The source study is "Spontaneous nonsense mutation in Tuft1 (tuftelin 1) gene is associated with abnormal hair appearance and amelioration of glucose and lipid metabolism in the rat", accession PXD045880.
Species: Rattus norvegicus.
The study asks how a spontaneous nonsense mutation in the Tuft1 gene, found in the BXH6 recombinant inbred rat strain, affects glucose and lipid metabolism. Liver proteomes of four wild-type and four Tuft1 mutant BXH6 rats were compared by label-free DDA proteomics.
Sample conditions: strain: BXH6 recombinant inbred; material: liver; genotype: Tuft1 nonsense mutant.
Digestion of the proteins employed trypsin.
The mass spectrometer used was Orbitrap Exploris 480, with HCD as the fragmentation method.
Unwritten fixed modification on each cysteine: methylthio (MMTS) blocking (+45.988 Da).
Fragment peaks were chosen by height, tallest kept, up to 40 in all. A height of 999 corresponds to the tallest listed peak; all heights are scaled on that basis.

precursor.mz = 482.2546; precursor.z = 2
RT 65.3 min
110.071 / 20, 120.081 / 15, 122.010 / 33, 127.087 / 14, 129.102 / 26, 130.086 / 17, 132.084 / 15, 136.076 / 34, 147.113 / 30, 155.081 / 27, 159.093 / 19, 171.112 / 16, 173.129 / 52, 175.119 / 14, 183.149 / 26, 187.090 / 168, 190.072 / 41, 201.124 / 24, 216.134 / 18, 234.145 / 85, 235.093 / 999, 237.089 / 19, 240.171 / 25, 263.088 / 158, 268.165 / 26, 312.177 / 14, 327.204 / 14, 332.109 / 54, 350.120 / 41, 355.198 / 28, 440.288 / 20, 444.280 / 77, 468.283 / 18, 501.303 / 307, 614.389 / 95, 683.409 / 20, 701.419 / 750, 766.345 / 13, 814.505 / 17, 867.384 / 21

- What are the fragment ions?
  m/z 147.113: y1 +K
m/z 234.145: y2 +S
m/z 444.280: y4 +PI
m/z 501.303: y5 +G
m/z 614.389: y6 +I
m/z 701.419: y7 +S
m/z 814.505: y8 +I
m/z 263.088: b2 +CI
m/z 350.120: b3 +S
m/z 129.102: y1-H2O
m/z 130.086: y1-NH3
m/z 216.134: y2-H2O
m/z 683.409: y7-H2O
m/z 332.109: b3-H2O
m/z 122.010: a1
m/z 235.093: a2
m/z 127.087: internal-GP-CO
m/z 155.081: internal-GP
m/z 171.112: internal-IG
m/z 173.129: internal-IS-CO
m/z 201.124: internal-IS
m/z 268.165: internal-IGP
m/z 355.198: internal-SIGP

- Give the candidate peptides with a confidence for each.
  CISIGPISK, probability 0.99

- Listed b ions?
  b2 and b3.